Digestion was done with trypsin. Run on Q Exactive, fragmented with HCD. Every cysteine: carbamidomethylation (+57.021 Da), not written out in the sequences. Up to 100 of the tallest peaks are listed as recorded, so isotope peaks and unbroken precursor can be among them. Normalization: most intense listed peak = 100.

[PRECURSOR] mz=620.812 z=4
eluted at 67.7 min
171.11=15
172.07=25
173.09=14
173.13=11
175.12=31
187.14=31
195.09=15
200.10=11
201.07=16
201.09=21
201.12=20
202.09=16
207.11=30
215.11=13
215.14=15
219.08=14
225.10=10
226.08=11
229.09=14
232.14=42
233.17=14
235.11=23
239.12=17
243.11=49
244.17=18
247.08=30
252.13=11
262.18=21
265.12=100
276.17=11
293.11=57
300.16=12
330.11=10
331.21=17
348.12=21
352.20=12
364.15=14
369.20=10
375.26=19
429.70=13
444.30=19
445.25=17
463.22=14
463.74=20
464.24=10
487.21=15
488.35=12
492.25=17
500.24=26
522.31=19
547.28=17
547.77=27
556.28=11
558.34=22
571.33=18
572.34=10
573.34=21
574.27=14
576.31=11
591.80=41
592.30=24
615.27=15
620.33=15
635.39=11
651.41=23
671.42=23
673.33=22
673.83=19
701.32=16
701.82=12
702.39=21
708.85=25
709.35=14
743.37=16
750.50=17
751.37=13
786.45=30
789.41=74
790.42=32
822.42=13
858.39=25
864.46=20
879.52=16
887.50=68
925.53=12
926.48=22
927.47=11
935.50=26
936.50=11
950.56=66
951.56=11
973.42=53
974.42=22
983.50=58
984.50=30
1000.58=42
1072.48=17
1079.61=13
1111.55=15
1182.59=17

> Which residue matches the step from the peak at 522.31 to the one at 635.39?
The two peaks differ by 113.08; this matches leucine or isoleucine (L/I), residue mass 113.08.

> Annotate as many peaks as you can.
175.12	y1 +R
232.14	y2 +G
331.21	y3 +V
444.30	y4 +L
573.34	y5 +E
789.41	y7 +SE
926.48	y8 +H
463.74	y8^2
983.50	y9 +G
492.25	y9^2
1111.55	y10 +Q
556.28	y10^2
1182.59	y11 +A
591.80	y11^2
673.33	y12^2 +Y
708.85	y13^2 +A
171.11	b2 +LG
522.31	b5 +ITH
635.39	b6 +I
864.46	b8 +DN
935.50	b9 +A
215.11	y2-NH3
547.28	y10-H2O^2
547.77	y10-NH3^2
352.20	ITH internal
364.15	EAY internal
464.24	y8^2 13C
592.30	y11^2 13C
673.83	y12^2 13C
790.42	y7 13C
936.50	b9 13C
984.50	y9 13C

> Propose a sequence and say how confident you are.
{"LGITHIDNAEAYAQGHSEELVGR": "99%"}

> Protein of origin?
Putative 2,5-didehydrogluconate reductase (2-dehydro-D-gluconate-forming) (KsCSTR_01390, Q1PV10, Kuenenia stuttgartiensis), residues 46 to 68; the same sequence is also encoded elsewhere (other genes: 2).

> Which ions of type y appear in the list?
y1, y2, y3, y4, y5, y7, y8, y9, y10, y11, y12 and y13.

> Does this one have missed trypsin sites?
Missed sites: 0.

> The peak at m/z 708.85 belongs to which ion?
m/z 708.85 represents y13^2, namely the last 13 residues (AYAQGHSEELVGR), charge 2+.